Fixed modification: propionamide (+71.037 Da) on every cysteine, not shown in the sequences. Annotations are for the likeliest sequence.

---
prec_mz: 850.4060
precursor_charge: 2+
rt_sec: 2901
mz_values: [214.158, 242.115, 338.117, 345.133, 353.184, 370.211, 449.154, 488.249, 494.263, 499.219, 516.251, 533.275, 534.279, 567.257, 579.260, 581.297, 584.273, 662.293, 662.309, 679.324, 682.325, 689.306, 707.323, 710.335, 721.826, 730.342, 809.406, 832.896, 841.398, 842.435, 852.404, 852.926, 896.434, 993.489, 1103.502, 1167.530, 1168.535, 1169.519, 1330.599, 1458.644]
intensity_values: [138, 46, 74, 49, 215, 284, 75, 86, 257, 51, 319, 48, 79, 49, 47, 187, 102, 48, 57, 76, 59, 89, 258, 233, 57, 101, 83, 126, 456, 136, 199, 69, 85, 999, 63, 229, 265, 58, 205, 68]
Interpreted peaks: 494.263 = y4, 581.297 = y5, 710.335 = y6, 809.406 = y7, 896.434 = y8, 993.489 = y9, 1167.530 = y10, 584.273 = y10^2+, 1330.599 = y11, 1458.644 = y12, 370.211 = b3, 533.275 = b4, 707.323 = b5, 488.249 = y9-H2O^2+, 353.184 = b3-NH3, 516.251 = b4-NH3, 689.306 = b5-H2O, 214.158 = a2, 679.324 = a5, 841.398 = p-H2O^2+, 338.117 = int(YC), 579.260 = int(LQYC), 1168.535 = y10 13C
Proposed sequence: QLQYCPSVESPYSK
How sure: 99%
Mods: only the fixed ones
Formula: C75H114N18O25S
Theoretical neutral mass: 1698.7923 Da
Mass error: +3.0 ppm
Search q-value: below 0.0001
Protein match: Catenin delta-2 (CTNND2, Q9UQB3)
Location: 505-518
Taxon: Homo sapiens

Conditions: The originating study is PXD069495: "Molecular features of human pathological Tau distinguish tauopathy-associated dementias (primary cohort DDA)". The biological source of the sample is Homo sapiens. Sample details: material: cerebral cortex; clinical group: Alzheimer disease; extract: sarkosyl-insoluble fraction. Proteins were proteolysed with trypsin. What were the spectra measured on? timsTOF Pro.